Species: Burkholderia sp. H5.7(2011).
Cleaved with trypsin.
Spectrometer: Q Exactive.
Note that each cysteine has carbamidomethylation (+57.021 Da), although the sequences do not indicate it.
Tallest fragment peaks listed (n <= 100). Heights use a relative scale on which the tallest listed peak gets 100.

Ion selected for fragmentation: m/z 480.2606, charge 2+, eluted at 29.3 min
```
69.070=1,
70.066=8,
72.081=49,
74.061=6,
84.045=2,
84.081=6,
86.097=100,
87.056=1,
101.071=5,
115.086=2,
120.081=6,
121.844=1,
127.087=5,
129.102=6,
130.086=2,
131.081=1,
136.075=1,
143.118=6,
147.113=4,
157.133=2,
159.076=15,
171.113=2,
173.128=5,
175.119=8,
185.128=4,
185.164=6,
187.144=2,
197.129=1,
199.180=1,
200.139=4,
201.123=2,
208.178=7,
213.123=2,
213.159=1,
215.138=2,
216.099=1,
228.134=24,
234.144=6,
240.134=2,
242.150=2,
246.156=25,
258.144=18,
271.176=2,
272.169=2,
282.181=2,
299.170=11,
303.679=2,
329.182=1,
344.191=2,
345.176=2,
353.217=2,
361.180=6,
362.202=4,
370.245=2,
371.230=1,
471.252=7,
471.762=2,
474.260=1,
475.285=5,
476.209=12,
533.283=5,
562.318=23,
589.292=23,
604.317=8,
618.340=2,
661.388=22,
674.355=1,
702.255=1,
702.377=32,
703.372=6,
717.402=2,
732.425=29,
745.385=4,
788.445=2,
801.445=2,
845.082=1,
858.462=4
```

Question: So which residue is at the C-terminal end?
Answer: Arginine, R.

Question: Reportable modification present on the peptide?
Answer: No modification to report.

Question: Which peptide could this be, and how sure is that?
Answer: {"TGVLIDDAR": "almost certain"}

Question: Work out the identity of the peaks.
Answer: {"immonium V": 72.081, "a1": 74.061, "immonium L/I": 86.097, "a2": 131.081, "b2": 159.076, "y1": 175.119, "VL-CO internal": 185.164, "VL internal": 213.159, "b3-H2O": 240.134, "y2": 246.156, "b3": 258.144, "b4-H2O": 353.217, "y3": 361.180, "b4": 371.230, "p-H2O++": 471.252, "y4": 476.209, "y5": 589.292, "y6": 702.377, "y7": 801.445, "y8": 858.462}
Likely co-fragmented peptide: GGIAVSLQSK [z=2] - y1 147.113, b3 228.134, y2 234.144, b4 299.170, y3 362.202, y4 475.285, y5 562.318, y6 661.388, y7 732.425